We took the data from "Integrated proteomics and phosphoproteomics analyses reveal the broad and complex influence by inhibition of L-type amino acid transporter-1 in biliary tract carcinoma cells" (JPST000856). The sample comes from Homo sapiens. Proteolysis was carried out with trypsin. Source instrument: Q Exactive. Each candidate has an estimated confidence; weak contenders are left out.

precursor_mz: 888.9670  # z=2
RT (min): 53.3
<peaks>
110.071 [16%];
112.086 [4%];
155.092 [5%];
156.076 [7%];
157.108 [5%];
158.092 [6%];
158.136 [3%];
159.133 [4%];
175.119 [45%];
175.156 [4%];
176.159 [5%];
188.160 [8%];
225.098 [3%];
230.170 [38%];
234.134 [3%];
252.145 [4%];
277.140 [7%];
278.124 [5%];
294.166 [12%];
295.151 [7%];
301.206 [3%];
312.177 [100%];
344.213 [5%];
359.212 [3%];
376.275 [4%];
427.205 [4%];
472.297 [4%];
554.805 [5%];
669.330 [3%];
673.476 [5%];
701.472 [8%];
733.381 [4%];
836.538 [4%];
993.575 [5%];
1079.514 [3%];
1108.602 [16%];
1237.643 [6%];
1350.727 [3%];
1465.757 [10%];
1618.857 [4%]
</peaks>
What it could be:
1. (tmt)-NK(tmt)YEDEIN(deam)HR (firm)
Formula: C71[13C]8H123N19[15N]2O25
Share of listed intensity explained: 80%
Bonds covered: 8 of 9
Protein: Keratin, type II cytoskeletal 7 (KRT7, P08729)
Species: Homo sapiens
Measured neutral mass: 1775.919 Da
Peak assignments: immonium H (110.071), immonium R-NH3 (112.086), y1-H2O (157.108), y1-NH3 (158.092), y1 (175.119), whole tag (230.170), y2-H2O (294.166), y2-NH3 (295.151), y2 (312.177), b1 (344.213), y3 (427.205), b5^2 (554.805), y5 (669.330), a2 (673.476), b2 (701.472), b8^2 (733.381), a3 (836.538), b4 (993.575), b5 (1108.602), b6 (1237.643), b7 (1350.727), b8 (1465.757)